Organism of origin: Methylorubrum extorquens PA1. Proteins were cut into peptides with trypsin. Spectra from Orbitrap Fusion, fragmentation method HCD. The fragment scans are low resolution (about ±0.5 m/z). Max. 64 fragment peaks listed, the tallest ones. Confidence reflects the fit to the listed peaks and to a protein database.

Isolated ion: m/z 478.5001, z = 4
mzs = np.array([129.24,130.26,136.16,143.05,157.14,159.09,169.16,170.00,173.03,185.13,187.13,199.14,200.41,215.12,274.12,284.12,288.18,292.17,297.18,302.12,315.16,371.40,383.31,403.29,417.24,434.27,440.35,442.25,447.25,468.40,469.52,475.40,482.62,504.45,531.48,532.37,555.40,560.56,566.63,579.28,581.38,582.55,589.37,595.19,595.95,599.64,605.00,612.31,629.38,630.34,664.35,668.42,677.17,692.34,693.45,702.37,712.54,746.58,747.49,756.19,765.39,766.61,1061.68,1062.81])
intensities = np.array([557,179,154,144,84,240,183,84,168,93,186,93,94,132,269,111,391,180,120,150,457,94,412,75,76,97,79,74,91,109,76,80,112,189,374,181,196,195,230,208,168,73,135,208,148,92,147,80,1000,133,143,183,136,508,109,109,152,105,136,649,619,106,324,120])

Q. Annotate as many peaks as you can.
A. 434.27: y4+, 581.38: y5+ +F, 668.42: y6+ +S, 765.39: y7+ +P, 447.25: y8++ +K, 1061.68: y10+ +PA, 531.48: y10++, 677.17: y12++ +YK, 712.54: y13++ +A, 475.40: y13+++, 756.19: y14++ +S, 504.45: y14+++, 566.63: y15+++ +W, 605.00: y16+++ +D, 215.12: b2+ +VD, 157.14: y1-H2O+, 417.24: y4-NH3+, 187.13: a2+, 136.16: imm(Y), 159.09: imm(W), 582.55: y5+ isotope, 1062.81: y10+ isotope

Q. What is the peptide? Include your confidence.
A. VDWSAYKPAKPSFTGTR
Match probability: 0.99

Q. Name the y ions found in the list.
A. y4, y5, y6, y7, y8, y10, y12, y13, y14, y15 and y16.

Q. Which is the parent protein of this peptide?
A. Methionine synthase (metH, A0AAX3WM97), residues 929 to 945; the same sequence is also encoded elsewhere (other genes: 1).